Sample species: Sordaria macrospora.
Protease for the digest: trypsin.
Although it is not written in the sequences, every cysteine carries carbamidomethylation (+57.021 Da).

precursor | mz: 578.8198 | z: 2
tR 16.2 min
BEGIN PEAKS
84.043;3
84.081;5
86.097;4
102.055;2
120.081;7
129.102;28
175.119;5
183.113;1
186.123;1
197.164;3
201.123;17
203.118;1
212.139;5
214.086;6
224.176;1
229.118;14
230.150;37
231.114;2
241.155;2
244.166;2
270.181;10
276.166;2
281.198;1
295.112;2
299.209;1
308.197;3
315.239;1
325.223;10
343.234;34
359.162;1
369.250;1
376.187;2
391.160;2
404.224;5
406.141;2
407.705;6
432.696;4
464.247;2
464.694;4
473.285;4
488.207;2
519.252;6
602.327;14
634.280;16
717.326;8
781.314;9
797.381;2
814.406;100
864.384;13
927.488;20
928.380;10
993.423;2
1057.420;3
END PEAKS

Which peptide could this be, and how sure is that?
TKIPDENIAR
How sure: 0.99

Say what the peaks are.
175.12 (y1), 473.29 (y4), 602.33 (y5), 814.41 (y7), 407.71 (y7++), 927.49 (y8), 464.25 (y8++), 230.15 (b2), 343.23 (b3), 797.38 (y7-NH3), 212.14 (b2-H2O), 325.22 (b3-H2O), 315.24 (a3), 84.04 (E-H2O immonium), 84.08 (K-NH3 immonium), 86.10 (L/I immonium), 102.06 (E immonium)
Likely interfering peptide: VEFM[+15.9949]DDQTR [z=2] - 229.12 (b2), 276.17 (y2), 376.19 (b3), 404.22 (y3), 519.25 (y4), 634.28 (y5), 781.31 (y6), 928.38 (y7), 1057.42 (y8)